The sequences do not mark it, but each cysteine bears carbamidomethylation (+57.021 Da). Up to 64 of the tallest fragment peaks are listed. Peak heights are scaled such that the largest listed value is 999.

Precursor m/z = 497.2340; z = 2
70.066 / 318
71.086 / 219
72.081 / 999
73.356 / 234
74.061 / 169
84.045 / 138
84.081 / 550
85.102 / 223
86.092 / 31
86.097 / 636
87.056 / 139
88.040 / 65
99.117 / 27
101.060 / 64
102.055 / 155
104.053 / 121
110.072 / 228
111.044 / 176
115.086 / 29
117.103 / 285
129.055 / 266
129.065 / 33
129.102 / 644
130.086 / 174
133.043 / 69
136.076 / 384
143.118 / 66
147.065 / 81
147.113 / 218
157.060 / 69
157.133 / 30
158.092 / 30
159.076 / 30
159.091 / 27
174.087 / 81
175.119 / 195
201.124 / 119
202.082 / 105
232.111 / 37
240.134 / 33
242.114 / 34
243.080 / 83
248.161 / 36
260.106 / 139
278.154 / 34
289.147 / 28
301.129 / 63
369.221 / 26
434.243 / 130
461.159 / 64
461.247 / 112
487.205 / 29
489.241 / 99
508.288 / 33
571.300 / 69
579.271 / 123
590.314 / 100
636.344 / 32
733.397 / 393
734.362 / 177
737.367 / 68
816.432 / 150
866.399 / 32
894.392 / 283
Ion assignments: 147.113 -> y1 +K; 248.161 -> y2 +T; 434.243 -> y3 +W; 571.300 -> y4 +H; 734.362 -> y5 +Y; 894.392 -> y6 +C; 260.106 -> b2 +VC; 129.102 -> y1-H2O; 130.086 -> y1-NH3; 232.111 -> a2; 461.159 -> int(CYH); 487.205 -> int(YHW); 72.081 -> immonium V; 74.061 -> immonium T; 84.081 -> immonium K-NH3; 110.072 -> immonium H; 133.043 -> immonium C(cam); 136.076 -> immonium Y; 159.091 -> immonium W
Candidate sequences:
- VCYHWTK | 0.99
Calculated monoisotopic mass: 992.4538 Da
Matched intensity: 45%
Cleavages seen: 6 of 6
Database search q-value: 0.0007
Neutral mass: 992.453 Da
Residues whose order the peaks leave open: none

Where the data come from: The origin of the sample is Nematostella vectensis. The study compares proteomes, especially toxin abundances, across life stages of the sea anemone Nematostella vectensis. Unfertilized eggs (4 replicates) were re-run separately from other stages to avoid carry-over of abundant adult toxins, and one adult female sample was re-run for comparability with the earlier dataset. The protease here was trypsin. Analysis was carried out on Q Exactive. The software merged each recognised isotope cluster into one peak at charge 1.